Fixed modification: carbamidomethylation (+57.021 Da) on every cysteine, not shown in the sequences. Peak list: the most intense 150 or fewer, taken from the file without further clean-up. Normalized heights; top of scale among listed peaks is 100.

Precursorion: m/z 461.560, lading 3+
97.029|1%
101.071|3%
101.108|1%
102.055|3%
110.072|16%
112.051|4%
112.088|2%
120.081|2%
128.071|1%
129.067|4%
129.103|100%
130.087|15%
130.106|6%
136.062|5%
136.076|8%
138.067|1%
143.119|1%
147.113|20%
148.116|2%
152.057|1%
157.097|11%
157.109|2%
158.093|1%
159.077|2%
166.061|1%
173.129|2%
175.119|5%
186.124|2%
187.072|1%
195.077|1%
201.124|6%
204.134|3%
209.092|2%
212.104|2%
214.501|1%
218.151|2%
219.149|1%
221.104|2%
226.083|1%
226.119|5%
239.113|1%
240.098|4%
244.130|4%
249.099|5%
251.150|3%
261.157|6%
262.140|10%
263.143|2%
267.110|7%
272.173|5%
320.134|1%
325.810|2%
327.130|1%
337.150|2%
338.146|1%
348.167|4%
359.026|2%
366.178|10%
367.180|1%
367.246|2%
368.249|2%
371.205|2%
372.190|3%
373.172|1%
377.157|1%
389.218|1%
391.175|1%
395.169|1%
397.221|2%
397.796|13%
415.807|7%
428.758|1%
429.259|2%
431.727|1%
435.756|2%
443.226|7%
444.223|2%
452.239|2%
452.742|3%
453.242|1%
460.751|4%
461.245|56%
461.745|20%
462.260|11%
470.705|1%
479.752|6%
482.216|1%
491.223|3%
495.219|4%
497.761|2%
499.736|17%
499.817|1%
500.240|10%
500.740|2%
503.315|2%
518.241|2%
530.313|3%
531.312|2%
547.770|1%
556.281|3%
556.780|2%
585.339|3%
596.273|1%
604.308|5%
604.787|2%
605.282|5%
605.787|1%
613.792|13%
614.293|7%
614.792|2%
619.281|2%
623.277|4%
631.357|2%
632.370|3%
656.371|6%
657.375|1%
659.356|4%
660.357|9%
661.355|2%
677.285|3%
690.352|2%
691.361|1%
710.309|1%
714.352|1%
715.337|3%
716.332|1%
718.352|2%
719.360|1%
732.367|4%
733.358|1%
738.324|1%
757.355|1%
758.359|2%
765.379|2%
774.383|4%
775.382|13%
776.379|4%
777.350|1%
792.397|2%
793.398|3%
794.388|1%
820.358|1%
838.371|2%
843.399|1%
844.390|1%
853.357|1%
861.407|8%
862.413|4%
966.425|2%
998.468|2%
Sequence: GVDLHEQSQQNK - 0.99
Mods: none
Chemical formula: C56H91N19O22
Theoretical neutral mass: 1381.6586 Da
Cleavages seen: 9 of 11
From protein: Ras-related protein Rab-5B (RAB5B, P61020)
Location: 198-209
Order not fixed by the main ion series: G1-V2, S8-Q9
Labelled peaks:
ion	m/z
y1	147.113
y2	261.157
y3	389.218
y5	604.308
y6	732.367
y7	861.407
y8	998.468
y8^2	499.736
y9^2	556.281
y10^2	613.792
b2	157.097
y1-NH3	130.087
y3-H2O	371.205
y3-NH3	372.190
y6-H2O	714.352
y6-NH3	715.337
y7-H2O	843.399
y7-NH3	844.390
y8-NH3^2	491.223
y9-NH3^2	547.770
y10-H2O^2	604.787
y10-NH3^2	605.282
a2	129.103
a3	244.130
internal-HE-CO	239.113
internal-HE-H2O	249.099
internal-LH	251.150
internal-HE	267.110
internal-DLH	366.178
internal-HEQ-H2O	377.157
internal-HEQ	395.169
internal-DLHE	495.219
imm. Q	101.071
imm. K	101.108
imm. E	102.055
imm. H	110.072
a2 isotope	130.106
y1 isotope	148.116
internal-DLH isotope	367.180
y8^2 isotope	500.240
y8^2 2nd isotope	500.740
y9^2 isotope	556.780
y10-NH3^2 isotope	605.787
y10^2 isotope	614.293
y10^2 2nd isotope	614.792
y7 isotope	862.413
Likely co-fragmented peptide: RPIYEDK [z=2] - y2 262.140, b3 367.246, b4 530.313, b5 659.356, b6 774.383

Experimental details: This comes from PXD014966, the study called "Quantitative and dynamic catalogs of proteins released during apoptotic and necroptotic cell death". The sample was prepared from Homo sapiens. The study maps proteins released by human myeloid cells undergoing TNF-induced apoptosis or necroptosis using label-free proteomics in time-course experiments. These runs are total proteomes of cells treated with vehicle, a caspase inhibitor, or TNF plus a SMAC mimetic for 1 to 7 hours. Experimental condition: time: 3 h; method: label-free. The protein sample was treated with trypsin for digestion. How were the ions fragmented? By HCD.